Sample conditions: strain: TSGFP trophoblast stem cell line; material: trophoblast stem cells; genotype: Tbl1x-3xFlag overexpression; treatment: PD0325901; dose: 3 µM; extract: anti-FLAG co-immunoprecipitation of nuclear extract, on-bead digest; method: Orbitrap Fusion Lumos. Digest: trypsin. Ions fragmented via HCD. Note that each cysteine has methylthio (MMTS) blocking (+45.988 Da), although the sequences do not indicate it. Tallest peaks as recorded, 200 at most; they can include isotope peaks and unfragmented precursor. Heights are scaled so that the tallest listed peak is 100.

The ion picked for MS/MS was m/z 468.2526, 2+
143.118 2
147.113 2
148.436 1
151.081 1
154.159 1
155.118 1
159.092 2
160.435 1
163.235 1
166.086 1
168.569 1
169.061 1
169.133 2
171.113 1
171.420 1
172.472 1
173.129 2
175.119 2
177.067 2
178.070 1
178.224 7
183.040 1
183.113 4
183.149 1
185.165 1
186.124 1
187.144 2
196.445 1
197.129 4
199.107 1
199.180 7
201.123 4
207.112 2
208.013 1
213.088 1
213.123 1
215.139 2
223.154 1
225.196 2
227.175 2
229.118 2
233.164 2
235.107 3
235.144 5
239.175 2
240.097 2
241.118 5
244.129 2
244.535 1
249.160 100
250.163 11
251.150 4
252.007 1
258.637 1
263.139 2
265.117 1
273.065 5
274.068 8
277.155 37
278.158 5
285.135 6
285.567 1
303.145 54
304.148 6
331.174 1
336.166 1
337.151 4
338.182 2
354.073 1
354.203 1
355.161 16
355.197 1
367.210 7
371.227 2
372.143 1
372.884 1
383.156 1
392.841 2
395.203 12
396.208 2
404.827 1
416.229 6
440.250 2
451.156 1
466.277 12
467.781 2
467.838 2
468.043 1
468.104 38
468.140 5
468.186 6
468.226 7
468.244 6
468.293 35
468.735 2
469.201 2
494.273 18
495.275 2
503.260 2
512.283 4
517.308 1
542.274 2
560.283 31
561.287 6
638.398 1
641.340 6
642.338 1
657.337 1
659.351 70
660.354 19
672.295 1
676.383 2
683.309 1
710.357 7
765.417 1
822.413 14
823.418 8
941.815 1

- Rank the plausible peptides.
  LYVGSLHF (prob. 99%)

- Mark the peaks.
    166.086 y1
  303.145 y2
  416.229 y3
  503.260 y4
  560.283 y5
  659.351 y6
  822.413 y7
  277.155 b2
  285.135 y2-H2O
  542.274 y5-H2O
  641.340 y6-H2O
  249.160 a2
  173.129 internal SL-CO
  183.113 internal SL-H2O
  201.123 internal SL
  223.154 internal LH-CO
  235.144 internal YV-CO
  244.129 internal VGS
  251.150 internal LH
  263.139 internal YV
  338.182 internal SLH
  395.203 internal GSLH
  250.163 a2 iso1
  278.158 b2 iso1
  304.148 y2 iso1
  396.208 internal GSLH iso1
  561.287 y5 iso1
  642.338 y6-H2O iso1
  660.354 y6 iso1
  823.418 y7 iso1